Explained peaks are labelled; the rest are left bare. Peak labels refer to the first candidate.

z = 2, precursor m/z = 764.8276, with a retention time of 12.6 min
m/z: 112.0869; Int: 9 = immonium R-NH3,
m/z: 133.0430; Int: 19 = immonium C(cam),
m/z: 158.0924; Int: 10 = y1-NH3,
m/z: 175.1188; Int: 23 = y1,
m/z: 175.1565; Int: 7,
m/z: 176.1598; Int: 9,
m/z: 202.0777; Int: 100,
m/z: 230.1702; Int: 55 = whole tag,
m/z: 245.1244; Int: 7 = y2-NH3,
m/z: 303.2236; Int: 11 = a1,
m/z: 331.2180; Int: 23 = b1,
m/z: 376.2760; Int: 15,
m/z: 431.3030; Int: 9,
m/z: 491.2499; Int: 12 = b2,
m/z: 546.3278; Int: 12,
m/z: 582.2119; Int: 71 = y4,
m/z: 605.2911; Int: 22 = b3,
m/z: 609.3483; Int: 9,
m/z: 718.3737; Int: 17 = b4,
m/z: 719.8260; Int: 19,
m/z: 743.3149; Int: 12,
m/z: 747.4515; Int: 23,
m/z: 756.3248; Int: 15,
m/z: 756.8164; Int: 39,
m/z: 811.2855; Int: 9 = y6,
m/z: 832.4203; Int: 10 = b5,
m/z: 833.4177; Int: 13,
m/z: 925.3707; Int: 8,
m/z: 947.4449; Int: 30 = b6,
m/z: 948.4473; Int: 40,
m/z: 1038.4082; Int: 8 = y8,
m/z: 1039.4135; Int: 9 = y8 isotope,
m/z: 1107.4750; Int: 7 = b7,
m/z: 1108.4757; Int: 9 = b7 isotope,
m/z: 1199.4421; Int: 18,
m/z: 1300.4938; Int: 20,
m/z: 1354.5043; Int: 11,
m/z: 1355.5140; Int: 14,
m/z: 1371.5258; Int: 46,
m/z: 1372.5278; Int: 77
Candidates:
  (tmt)-TC(cam)NLNDC(cam)C(cam)SR	high
Share of listed intensity explained: 41%; Precursor neutral mass: 1527.641 Da

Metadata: The sample was prepared from Chryseobacterium sp. P567. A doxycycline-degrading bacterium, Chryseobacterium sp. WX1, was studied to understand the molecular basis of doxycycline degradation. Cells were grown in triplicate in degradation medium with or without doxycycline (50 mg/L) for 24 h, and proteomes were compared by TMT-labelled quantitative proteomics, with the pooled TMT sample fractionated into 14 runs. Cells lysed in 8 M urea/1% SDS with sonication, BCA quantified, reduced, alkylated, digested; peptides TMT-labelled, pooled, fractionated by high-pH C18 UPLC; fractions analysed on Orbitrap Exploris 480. Sample details: strain: WX1; material: cells; time: 24 h; medium: doxycycline degradation medium. Proteins were subjected to digestion with trypsin. MS/MS on Orbitrap Exploris 480, fragmentation by HCD.